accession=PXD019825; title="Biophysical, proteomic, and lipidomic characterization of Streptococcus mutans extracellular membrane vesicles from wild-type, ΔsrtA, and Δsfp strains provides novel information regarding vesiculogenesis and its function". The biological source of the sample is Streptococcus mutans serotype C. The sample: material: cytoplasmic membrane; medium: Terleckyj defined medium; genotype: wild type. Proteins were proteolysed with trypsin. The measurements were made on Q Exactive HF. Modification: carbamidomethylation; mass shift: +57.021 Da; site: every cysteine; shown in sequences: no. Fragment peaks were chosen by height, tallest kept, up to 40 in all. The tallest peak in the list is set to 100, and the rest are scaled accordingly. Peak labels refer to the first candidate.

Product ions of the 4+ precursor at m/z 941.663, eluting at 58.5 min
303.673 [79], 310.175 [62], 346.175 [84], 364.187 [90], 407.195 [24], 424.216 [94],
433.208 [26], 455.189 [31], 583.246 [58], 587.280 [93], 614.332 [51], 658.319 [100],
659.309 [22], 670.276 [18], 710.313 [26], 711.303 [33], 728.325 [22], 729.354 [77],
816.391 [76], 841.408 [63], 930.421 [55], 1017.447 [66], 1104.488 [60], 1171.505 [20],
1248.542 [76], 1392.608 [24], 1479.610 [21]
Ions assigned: 310.175 = y2 +YK, 424.216 = y3 +N, 587.280 = y4 +Y, 658.319 = y5 +A, 729.354 = y6 +A, 816.391 = y7 +S, 930.421 = y8 +N, 1017.447 = y9 +S, 1104.488 = y10 +S, 1248.542 = y12 +GS, 1392.608 = y14 +GS, 1479.610 = y15 +S, 364.187 = b3 +ISY, 841.408 = b7, 407.195 = y3-NH3, 346.175 = b3-H2O, 455.189 = int. PNQD, 583.246 = int. PNQDQ, 670.276 = int. PNQDQS
Likeliest peptide: ISYISNYPNQDQSSQSQAADSSGSGSSSNSAAYNYK
Estimated confidence: fairly high
Also possible: none
Formula: C155H231N45O65 | Calculated monoisotopic mass: 3762.6154 Da | Intensity explained: 81% | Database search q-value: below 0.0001 | Neutral mass: 3762.623 Da | Order not shown by the fragments: I1-Y3, I4-Y7, P8-S21, G23-S24, G25-S26, Y35-K36